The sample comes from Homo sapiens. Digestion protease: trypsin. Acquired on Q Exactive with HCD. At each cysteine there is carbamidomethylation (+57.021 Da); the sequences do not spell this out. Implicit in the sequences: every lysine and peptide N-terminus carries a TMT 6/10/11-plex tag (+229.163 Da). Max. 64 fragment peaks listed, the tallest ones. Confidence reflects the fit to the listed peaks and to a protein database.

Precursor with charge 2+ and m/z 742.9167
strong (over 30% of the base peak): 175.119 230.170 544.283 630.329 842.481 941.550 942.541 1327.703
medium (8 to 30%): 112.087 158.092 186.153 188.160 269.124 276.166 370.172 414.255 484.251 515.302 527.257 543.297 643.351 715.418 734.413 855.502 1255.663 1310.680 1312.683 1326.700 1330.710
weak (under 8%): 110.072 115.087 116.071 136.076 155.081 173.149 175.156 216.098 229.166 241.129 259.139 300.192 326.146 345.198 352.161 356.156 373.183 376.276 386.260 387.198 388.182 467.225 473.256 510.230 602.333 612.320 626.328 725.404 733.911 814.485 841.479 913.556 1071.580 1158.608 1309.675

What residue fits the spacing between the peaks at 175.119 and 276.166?
That is a gap of 101.047, so it matches threonine (T) (residue mass 101.048).

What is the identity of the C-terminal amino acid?
Arginine, i.e. R.

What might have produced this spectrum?
PSESIVVPGNTR 99%

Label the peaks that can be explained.
112.087,immonium R-NH3
155.081,int. PG
158.092,y1-NH3
175.119,y1
216.098,int. NT
230.170,whole tag
259.139,y2-NH3
269.124,int. PGN
276.166,y2
300.192,int. SIV
370.172,int. PGNT
373.183,y3-NH3
386.260,a2
414.255,b2
515.302,a3
527.257,y5-NH3
543.297,b3
544.283,y5
602.333,a4
612.320,b4-H2O
626.328,y6-NH3
630.329,b4
643.351,y6
725.404,b5-H2O
733.911,precursor-H2O++
734.413,precursor-H2O++ 13C
814.485,a6
842.481,b6
855.502,y8
913.556,a7
941.550,b7
942.541,y9
1071.580,y10
1158.608,y11